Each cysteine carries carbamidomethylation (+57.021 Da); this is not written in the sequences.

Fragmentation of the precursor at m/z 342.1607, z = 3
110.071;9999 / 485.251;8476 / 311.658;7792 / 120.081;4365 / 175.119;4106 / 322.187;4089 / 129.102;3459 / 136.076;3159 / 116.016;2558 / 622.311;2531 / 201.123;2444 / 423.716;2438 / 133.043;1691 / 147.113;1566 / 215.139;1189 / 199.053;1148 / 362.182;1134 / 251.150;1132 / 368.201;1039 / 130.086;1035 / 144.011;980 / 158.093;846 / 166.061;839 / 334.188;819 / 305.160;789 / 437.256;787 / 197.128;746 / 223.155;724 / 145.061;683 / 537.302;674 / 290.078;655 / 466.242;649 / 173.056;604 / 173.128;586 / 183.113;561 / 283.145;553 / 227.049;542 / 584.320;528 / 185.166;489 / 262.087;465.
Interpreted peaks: 175.119 y1 +R; 322.187 y2 +F; 485.251 y3 +Y; 622.311 y4 +H; 311.658 y4^2+; 368.201 y5^2+ +L; 290.078 b2 +CQ[+0.9840]; 158.093 y1-NH3; 305.160 y2-NH3; 133.043 a1; 262.087 a2; 223.155 int. LH-CO; 251.150 int. LH; 110.071 immonium H; 120.081 immonium F; 136.076 immonium Y
Peptide: CQ[+0.9840]LHYFR
Confidence: very high
Modified residues: deamidation on Q2
Calculated mass: 1023.4596 Da
Error: +0.6 ppm
Backbone bonds with an ion: 5 of 6
Protein: Laminin subunit beta-3 (LAMB3, Q13751)
Position in protein: 358-364
Stretches of unproven order: C1-Q2

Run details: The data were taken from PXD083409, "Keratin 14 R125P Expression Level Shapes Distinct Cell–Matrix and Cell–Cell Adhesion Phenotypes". The sample under study is from Homo sapiens. Proteins were cut into peptides with trypsin. MS instrument: Q Exactive HF.